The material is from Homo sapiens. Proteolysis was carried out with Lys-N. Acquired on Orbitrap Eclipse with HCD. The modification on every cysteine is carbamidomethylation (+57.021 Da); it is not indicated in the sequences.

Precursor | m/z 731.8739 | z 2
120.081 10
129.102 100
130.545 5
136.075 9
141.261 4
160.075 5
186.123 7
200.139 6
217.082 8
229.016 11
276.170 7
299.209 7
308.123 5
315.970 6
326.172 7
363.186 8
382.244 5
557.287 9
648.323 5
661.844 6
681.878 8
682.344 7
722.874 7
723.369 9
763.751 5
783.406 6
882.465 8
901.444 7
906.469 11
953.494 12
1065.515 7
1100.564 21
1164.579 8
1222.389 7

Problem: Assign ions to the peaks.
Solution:
120.081: F immonium
200.139: b2
217.082: y2-H2O
299.209: b3
326.172: int PLN[Deamidated]
363.186: y3
557.287: b5
722.874: prec-H2O++
723.369: prec-NH3++
882.465: b8
906.469: y8
953.494: b9
1100.564: b10

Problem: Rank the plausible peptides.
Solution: KAVEEPLN[Deamidated]AFKES (high)

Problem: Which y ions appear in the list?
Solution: y3 and y8.